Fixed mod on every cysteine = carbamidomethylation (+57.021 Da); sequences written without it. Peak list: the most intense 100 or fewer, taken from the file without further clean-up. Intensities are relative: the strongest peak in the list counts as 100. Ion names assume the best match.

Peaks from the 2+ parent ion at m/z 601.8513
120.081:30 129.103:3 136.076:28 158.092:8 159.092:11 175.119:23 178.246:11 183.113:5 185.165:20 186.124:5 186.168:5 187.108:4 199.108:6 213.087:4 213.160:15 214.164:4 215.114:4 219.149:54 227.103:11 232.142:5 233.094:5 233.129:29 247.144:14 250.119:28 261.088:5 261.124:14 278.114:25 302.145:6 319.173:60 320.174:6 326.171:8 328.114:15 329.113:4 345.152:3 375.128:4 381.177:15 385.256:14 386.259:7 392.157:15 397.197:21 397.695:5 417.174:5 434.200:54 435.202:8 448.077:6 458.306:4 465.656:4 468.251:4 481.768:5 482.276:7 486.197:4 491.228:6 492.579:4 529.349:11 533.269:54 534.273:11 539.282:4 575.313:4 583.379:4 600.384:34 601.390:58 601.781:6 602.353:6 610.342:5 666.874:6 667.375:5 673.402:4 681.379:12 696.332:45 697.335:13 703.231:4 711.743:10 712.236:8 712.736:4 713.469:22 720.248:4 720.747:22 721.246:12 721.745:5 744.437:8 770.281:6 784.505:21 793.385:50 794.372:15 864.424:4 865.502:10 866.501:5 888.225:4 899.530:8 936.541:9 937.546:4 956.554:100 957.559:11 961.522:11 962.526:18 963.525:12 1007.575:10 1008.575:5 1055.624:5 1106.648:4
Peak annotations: 175.12 = y_1 | 458.31 = y_4 | 529.35 = y_5 | 713.47 = y_7 | 784.51 = y_8 | 899.53 = y_9 | 956.55 = y_10 | 1055.62 = y_11 | 247.14 = b_2 | 158.09 = y_1-NH3 | 219.15 = a_2 | 120.08 = imm F | 957.56 = y_10 isotope
Top candidate: FVGDAIAAVIAR
Confidence in the match: near certain
PTMs: none | Chemical formula: C55H91N15O15 | Monoisotopic mass: 1201.6819 Da | Cleavages seen: 8 of 11 | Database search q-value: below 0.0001 | Protein match: Xanthine dehydrogenase, molybdenum binding subunit apoprotein (Moth_1960, Q2RH31) | Taxon: Moorella thermoacetica | Neutral mass: 1201.688 Da | Residues the ladder does not order: I6-A7, V9-A11

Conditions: The analysed material came from Moorella thermoacetica ATCC 39073. The proteins underwent trypsin digestion. Tandem mass spectra were obtained on Orbitrap Fusion Lumos by means of HCD fragmentation.